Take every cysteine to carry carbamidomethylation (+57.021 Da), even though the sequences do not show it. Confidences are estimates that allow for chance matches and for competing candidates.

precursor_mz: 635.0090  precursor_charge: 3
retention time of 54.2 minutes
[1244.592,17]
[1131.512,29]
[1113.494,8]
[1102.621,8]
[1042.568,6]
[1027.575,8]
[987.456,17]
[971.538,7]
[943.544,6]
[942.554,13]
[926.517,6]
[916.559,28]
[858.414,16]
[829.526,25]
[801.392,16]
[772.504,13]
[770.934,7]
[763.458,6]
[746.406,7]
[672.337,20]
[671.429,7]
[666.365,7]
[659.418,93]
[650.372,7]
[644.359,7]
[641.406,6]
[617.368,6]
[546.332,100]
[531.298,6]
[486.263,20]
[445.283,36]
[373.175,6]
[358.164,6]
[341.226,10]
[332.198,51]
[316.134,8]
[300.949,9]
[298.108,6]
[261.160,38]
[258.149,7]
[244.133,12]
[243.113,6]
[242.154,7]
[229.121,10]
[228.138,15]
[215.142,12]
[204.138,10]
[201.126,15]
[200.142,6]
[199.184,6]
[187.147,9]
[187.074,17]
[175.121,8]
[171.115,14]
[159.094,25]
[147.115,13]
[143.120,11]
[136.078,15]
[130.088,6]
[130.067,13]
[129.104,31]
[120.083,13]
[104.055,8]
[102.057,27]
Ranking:
1. KDEIWEGESGLLTIAGGK - 0.99
Mods: none
Formula: C84H135N21O29
Theoretical neutral mass: 1901.9735 Da
Error: +16.6 ppm
Explained intensity: 74%
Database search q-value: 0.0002
Ion assignments:
imm E	102.06
y1-H2O	129.10
y1-NH3	130.09
internal GL-CO	143.12
y1	147.12
imm W	159.09
internal GL	171.12
internal EG	187.07
internal LT-CO	187.15
y2	204.14
internal LT	215.14
internal IAG	242.15
b2	244.13
internal SGL	258.15
y3	261.16
internal WE	316.13
y4	332.20
internal DEI	358.16
b3	373.18
y5	445.28
b4	486.26
y6	546.33
y7-H2O	641.41
y7	659.42
y8	772.50
b6	801.39
y9	829.53
b7	858.41
y10	916.56
b8	987.46
y12	1102.62
b10-H2O	1113.49
b10	1131.51
b11	1244.59

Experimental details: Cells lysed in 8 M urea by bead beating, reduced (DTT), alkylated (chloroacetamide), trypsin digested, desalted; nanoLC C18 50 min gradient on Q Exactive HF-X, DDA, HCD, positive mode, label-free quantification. The sample: material: bacterial cells; medium: meat simulation medium; time: exponential growth phase. Digestion enzyme: trypsin. Measured on Q Exactive HF-X (HCD).